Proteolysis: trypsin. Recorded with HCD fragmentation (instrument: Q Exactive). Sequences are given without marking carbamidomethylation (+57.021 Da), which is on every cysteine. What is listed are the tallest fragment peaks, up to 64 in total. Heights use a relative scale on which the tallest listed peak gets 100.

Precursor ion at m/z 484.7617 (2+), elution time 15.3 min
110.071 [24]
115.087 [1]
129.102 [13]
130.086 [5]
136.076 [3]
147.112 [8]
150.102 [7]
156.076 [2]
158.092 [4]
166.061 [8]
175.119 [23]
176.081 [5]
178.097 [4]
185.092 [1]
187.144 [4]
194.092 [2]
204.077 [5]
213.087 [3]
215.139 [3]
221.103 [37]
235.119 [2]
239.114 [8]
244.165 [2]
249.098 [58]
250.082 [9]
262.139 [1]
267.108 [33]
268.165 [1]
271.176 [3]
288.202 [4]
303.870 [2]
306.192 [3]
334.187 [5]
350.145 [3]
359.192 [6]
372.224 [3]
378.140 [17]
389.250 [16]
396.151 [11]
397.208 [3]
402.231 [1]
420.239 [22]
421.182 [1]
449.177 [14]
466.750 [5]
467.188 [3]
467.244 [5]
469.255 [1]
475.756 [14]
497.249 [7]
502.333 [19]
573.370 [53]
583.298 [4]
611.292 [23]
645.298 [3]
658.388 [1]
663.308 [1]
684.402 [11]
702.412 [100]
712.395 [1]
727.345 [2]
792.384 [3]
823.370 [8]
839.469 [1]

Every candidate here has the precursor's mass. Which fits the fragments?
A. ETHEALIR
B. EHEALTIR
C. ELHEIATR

B, that is, EHEALTIR.

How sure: 0.99
Explained peaks: 110.071 imm. H | 158.092 y1-NH3 | 175.119 y1 | 187.144 int LT-CO | 215.139 int LT | 239.114 a2 | 249.098 b2-H2O | 267.108 b2 | 271.176 y2-NH3 | 288.202 y2 | 372.224 y3-NH3 | 378.140 b3-H2O | 389.250 y3 | 396.151 b3 | 420.239 y7++ | 449.177 b4-H2O | 467.188 b4 | 475.756 p-H2O++ | 502.333 y4 | 573.370 y5 | 663.308 b6-H2O | 684.402 y6-H2O | 702.412 y6 | 839.469 y7